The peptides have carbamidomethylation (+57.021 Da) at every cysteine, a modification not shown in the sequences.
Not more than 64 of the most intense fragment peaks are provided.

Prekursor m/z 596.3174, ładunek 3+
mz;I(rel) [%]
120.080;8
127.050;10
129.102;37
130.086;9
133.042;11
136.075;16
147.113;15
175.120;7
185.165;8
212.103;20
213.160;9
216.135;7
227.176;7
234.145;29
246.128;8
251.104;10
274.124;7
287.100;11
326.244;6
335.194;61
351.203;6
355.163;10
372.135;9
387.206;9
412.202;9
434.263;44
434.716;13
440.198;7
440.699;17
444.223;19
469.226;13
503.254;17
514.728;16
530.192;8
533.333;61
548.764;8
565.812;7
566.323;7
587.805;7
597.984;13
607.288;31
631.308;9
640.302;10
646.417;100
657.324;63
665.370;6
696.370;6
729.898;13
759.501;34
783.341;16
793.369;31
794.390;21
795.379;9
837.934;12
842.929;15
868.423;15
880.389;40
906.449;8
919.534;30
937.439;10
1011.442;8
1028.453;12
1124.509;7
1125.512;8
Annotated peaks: y1-H2O (129.102); y1-NH3 (130.086); imm(C(cam)) (133.042); y1 (147.113); internal LV-CO (185.165); internal NP (212.103); internal LV (213.160); y2-H2O (216.135); internal LL (227.176); y2 (234.145); internal CL-CO (246.128); internal CL (274.124); internal LLV (326.244); y3 (335.194); internal PNC (372.135); internal CLL (387.206); y4 (434.263); b8++ (434.716); b9++ (514.728); y5 (533.333); b6-NH3 (640.302); y6 (646.417); b6 (657.324); y7 (759.501); b8 (868.423); y8 (919.534); b9 (1028.453); b10-NH3 (1124.509); b10-NH3 13C (1125.512)
Potential peptides:
* GDIKENPNCLLVVTSK [0.99]
Modifications: only the fixed ones; Calculated monoisotopic mass: 1785.9295 Da; Matched intensity: 60%; Bonds covered: 9 of 15; Taxon: Pisum sativum; Order not fixed by the main ion series: G1-N6, P7-N8

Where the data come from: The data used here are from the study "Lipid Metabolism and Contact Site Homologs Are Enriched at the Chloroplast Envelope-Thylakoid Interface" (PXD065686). Species: Lathyrus oleraceus. Sample details: material: chloroplast membrane fraction; extract: sucrose gradient membrane fraction, in-gel tryptic digest. Digestion: trypsin. Mass spectrometer: Orbitrap Eclipse.